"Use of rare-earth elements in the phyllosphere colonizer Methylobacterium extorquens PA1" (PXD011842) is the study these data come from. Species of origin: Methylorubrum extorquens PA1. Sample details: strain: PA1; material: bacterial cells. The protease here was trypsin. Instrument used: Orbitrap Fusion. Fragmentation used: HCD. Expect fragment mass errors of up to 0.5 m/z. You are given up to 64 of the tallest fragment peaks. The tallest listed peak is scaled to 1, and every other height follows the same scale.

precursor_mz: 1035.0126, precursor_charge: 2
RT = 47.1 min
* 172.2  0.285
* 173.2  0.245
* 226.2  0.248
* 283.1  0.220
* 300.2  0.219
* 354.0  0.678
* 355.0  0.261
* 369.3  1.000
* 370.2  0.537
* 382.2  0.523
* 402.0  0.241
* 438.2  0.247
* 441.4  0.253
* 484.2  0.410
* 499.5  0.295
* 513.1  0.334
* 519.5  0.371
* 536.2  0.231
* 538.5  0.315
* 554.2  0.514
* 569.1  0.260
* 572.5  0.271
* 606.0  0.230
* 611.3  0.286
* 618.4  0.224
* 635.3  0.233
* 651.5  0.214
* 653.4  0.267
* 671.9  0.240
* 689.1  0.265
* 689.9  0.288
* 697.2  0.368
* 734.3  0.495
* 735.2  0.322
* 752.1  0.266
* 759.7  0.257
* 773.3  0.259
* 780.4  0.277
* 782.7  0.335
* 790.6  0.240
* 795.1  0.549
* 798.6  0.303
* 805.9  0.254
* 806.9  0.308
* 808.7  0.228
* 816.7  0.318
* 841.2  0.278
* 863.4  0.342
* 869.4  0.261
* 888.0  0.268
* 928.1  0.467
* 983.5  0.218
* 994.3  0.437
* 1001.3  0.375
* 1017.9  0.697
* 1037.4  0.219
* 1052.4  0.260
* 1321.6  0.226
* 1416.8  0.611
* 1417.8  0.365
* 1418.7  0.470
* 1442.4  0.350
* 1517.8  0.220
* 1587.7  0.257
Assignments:
369.3,y3 +PPR
651.5,y13 2+
1416.8,y14 +N(deam)
283.1,b3 +GPQ
382.2,b4 +V
554.2,b6 +TA
653.4,b7 +V
983.5,y10-NH3
536.2,b6-H2O
635.3,b7-H2O
1052.4,b11-NH3
1417.8,y14 M+1
First choice: GPQVTAVN(deam)SVDTSTAEAAPPR, 0.35; alternatively anything else, 0.65